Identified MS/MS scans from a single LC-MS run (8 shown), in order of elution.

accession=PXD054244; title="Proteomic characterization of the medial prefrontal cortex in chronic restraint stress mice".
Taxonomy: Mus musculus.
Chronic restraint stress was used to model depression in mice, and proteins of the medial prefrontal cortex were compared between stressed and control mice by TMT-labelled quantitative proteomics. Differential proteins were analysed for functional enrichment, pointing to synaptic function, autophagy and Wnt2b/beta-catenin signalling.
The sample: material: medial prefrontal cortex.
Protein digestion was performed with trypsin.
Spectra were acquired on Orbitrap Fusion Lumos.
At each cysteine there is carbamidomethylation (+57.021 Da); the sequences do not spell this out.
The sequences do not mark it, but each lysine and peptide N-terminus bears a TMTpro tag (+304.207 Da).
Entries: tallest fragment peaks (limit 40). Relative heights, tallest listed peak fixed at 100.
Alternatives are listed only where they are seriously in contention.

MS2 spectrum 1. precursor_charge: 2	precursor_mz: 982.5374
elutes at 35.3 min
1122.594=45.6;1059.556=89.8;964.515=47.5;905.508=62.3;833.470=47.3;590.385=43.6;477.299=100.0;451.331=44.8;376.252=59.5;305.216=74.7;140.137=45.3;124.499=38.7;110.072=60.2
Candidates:
  ATIWEPQHMDK: 90%
Fragment annotation:
110.072: imm(H)
305.216: intact tag
376.252: b1
477.299: b2
590.385: b3
905.508: b5
1059.556: y6

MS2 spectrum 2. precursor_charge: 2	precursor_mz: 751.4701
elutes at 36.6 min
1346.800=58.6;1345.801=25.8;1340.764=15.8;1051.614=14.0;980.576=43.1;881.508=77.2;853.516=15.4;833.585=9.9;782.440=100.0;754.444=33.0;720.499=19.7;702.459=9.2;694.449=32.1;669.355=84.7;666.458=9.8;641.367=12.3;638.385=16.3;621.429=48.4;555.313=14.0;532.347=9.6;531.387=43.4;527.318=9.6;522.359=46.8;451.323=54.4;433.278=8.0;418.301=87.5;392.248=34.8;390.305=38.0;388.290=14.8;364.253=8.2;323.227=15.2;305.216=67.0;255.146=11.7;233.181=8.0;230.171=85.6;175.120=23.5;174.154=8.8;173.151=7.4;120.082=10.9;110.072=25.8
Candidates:
  SYNLVVAK: 99%
Fragment annotation:
305.216: intact tag
364.253: a1
392.248: b1
451.323: y1
522.359: y2
527.318: a2
555.313: b2
621.429: y3
669.355: b3
720.499: y4
754.444: a4
782.440: b4
833.585: y5
853.516: a5
881.508: b5
980.576: b6
1051.614: b7

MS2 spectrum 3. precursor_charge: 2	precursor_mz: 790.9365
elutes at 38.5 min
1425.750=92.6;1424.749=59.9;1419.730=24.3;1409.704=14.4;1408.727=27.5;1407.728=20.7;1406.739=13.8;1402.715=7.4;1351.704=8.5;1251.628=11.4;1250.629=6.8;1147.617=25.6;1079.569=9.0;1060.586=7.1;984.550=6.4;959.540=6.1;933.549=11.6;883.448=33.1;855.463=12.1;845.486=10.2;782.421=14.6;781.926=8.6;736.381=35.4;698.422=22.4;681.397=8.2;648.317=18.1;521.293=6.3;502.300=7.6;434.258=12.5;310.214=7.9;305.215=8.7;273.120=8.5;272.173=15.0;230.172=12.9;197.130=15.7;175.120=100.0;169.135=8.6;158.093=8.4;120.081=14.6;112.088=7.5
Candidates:
  ESTNFPVIVDR: 99%
Fragment annotation:
112.088: imm(R-NH3)
120.081: imm(F)
158.093: y1-NH3
169.135: PV-CO internal
175.120: y1
197.130: PV internal
273.120: y2-NH3
305.215: intact tag
310.214: PVI internal
434.258: b1
502.300: y4
521.293: b2
681.397: y6-NH3
698.422: y6
736.381: b4
781.926: parent-H2O++
782.421: parent-NH3++
845.486: y7
883.448: b5
959.540: y8
1060.586: y9
1079.569: b7
1147.617: y10
1406.739: b10

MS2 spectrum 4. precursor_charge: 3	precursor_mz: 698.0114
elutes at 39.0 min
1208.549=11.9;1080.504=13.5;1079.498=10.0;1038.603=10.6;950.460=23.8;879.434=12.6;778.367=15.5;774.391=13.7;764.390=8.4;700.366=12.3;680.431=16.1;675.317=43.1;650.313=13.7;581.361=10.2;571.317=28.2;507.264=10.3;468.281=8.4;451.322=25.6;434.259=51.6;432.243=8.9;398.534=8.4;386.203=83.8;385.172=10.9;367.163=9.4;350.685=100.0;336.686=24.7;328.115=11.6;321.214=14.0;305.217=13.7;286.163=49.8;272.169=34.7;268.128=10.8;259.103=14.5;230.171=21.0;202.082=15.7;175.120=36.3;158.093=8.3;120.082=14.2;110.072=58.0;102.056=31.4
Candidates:
  EHEALEEATQSMWAR: 99%
Fragment annotation:
102.056: imm(E)
110.072: imm(H)
158.093: y1-NH3
175.120: y1
286.163: b2++
305.217: intact tag
350.685: b3++
386.203: b4++
432.243: y3
434.259: b1
507.264: b6++
571.317: b2
650.313: y5
700.366: b3
778.367: y6
879.434: y7
950.460: y8
1079.498: y9
1080.504: y9 isotope
1208.549: y10

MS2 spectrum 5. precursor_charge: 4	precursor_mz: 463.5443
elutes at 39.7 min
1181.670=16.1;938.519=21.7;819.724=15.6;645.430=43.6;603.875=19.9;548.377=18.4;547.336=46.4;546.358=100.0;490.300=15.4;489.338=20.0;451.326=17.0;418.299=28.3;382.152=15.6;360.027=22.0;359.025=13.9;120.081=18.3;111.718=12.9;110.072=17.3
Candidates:
  LAGVINFQRPK: 99%
Fragment annotation:
120.081: imm(F)
418.299: b1
451.326: y1
489.338: b2
490.300: y5++
546.358: b3
547.336: y6++
548.377: y2
603.875: y7++
645.430: b4

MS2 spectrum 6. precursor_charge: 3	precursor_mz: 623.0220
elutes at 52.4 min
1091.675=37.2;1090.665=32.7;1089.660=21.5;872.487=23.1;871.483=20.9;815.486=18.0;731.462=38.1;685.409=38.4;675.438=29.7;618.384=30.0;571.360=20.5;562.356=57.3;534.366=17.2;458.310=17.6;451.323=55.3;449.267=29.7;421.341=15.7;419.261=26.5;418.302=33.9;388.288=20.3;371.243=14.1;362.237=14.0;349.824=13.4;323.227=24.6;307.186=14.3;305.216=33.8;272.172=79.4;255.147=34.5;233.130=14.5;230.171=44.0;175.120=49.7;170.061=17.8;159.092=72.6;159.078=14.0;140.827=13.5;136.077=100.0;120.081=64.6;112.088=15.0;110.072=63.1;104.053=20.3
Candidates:
  GSLIGTYWNTVVPR: 99%
Fragment annotation:
112.088: imm(R-NH3)
136.077: imm(Y)
159.078: GT internal
159.092: imm(W)
175.120: y1
255.147: y2-NH3
272.172: y2
305.216: intact tag
362.237: b1
371.243: y3
449.267: b2
534.366: a3
562.356: b3
571.360: y5
675.438: b4
685.409: y6
815.486: b6-H2O
871.483: y7
872.487: y7 isotope

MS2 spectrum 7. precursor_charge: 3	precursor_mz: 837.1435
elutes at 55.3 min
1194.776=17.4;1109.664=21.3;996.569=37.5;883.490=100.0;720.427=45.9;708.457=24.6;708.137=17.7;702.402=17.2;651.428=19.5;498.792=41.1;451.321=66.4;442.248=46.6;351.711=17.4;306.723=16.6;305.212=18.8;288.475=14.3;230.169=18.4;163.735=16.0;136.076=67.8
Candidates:
  ASVTGYLLVYESVDGTVK: 90%
Fragment annotation:
136.076: imm(Y)
305.212: intact tag
451.321: y1
651.428: y3
702.402: b5-H2O
708.457: y4
720.427: b5
883.490: b6
996.569: b7
1109.664: b8

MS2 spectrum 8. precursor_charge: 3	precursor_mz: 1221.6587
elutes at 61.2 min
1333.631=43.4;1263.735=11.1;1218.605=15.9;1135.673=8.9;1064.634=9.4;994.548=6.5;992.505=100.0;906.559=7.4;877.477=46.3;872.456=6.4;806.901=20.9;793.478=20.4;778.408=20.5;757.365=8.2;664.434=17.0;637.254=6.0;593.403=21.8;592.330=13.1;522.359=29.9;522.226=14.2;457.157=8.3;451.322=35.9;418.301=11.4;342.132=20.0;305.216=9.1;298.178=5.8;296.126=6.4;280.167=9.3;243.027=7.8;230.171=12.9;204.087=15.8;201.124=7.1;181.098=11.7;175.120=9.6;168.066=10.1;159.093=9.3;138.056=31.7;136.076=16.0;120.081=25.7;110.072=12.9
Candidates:
  GTEWVDPEDPTVIAETELLGAAASIEAAAK: 99%
Fragment annotation:
159.093: imm(W)
201.124: TV internal
280.167: PTV-H2O internal
298.178: PTV internal
305.216: intact tag
342.132: DPE internal
451.322: y1
457.157: DPED internal
522.359: y2
592.330: b3
593.403: y3
664.434: y4
778.408: b4
793.478: y5
877.477: b5
906.559: y6
992.505: b6
1064.634: y8
1135.673: y9
1218.605: b8
1263.735: y11
1333.631: b9